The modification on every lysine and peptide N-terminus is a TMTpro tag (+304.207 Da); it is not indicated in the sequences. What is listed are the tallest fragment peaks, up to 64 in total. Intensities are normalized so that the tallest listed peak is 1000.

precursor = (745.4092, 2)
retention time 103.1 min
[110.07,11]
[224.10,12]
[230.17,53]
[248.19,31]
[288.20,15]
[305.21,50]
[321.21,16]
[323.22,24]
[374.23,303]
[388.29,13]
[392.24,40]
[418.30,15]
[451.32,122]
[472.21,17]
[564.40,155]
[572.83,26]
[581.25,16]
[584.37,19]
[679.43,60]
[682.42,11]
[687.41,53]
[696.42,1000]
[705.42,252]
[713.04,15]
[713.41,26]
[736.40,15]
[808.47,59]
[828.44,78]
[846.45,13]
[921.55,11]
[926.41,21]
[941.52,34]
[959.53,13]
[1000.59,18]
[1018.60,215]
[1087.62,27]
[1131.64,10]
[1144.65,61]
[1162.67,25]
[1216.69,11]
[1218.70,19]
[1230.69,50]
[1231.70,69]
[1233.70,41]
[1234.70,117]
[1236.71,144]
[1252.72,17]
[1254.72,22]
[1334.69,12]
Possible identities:
  PS(ph)LEDLK, highly likely, 90%
Elemental formula: C51[13C]14H111N10[15N]4O22P
Monoisotopic mass: 1488.8086 Da
Precursor mass error: -3.2 ppm
Matched intensity: 48%
Neutral mass: 1488.804 Da
Order not fixed by the main ion series: P1-S2
Peak annotations:
[110.07,11] "?"
[224.10,12] "?"
[230.17,53] "?"
[248.19,31] "?"
[288.20,15] "?"
[305.21,50] "tag ion"
[321.21,16] "?"
[323.22,24] "?"
[374.23,303] "?"
[388.29,13] "?"
[392.24,40] "?"
[418.30,15] "?"
[451.32,122] "y1"
[472.21,17] "?"
[564.40,155] "y2"
[572.83,26] "?"
[581.25,16] "?"
[584.37,19] "b3-H3PO4"
[679.43,60] "y3"
[682.42,11] "?"
[687.41,53] "?"
[696.42,1000] "prec-H3PO4 2+"
[705.42,252] "?"
[713.04,15] "?"
[713.41,26] "b4-H3PO4"
[736.40,15] "prec-H2O 2+"
[808.47,59] "y4"
[828.44,78] "b5-H3PO4"
[846.45,13] "?"
[921.55,11] "y5"
[926.41,21] "b5"
[941.52,34] "b6-H3PO4"
[959.53,13] "?"
[1000.59,18] "?"
[1018.60,215] "?"
[1087.62,27] "?"
[1131.64,10] "?"
[1144.65,61] "?"
[1162.67,25] "?"
[1216.69,11] "?"
[1218.70,19] "?"
[1230.69,50] "?"
[1231.70,69] "?"
[1233.70,41] "?"
[1234.70,117] "?"
[1236.71,144] "?"
[1252.72,17] "?"
[1254.72,22] "?"
[1334.69,12] "?"

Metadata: TMT-labelled peptides enriched for phosphopeptides (pS/pT/pY), fractionated, analysed by LC-MS with a 180 min gradient. Sample conditions: fraction: 7. enzyme=trypsin. Note that fragmentation was by HCD.